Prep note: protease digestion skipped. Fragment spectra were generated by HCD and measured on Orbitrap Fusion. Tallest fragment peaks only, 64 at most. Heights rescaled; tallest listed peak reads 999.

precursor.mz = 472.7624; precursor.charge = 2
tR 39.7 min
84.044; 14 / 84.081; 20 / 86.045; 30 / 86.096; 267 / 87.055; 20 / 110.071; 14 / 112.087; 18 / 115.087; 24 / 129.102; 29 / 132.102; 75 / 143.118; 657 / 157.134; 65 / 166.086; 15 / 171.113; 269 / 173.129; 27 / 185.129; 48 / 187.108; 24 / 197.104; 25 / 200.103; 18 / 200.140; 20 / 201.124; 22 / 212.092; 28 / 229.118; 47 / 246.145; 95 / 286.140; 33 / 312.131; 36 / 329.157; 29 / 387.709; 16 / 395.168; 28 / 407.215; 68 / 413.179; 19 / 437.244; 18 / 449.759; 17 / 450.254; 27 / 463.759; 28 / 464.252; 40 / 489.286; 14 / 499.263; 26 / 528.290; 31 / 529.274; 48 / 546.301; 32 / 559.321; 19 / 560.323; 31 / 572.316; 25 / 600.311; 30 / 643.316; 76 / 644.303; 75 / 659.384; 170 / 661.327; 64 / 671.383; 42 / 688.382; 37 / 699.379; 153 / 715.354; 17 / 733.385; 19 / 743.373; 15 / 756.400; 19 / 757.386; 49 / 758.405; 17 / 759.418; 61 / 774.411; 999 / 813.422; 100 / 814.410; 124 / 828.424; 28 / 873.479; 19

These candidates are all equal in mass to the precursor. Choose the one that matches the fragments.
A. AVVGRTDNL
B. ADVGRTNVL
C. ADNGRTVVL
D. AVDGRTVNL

Candidate D, AVDGRTVNL.

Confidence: confident, 99%
Peak annotations: 774.411 [y7+] | 143.118 [a2+] | 171.113 [b2+] | 86.096 [Imm-L/I] | 659.384 [y6+] | 699.379 [b7+] | 813.422 [b8+] | 246.145 [y2+] | 132.102 [y1+] | 407.215 [b8++] | 757.386 [y7-NH3+] | 229.118 [y2-NH3+] | 671.383 [a7+] | 464.252 [precursor-NH3++] | 286.140 [b3+] | 600.311 [b6+] | 329.157 [internal-DGR] | 463.759 [precursor-H2O++] | 173.129 [internal-TV-CO] | 499.263 [b5+] | 572.316 [a6+] | 201.124 [internal-TV] | 87.055 [Imm-N] | 873.479 [y8+] | 756.400 [y7-H2O+] | 437.244 [y8++] | 112.087 [Imm-R-NH3] | 387.709 [y7++]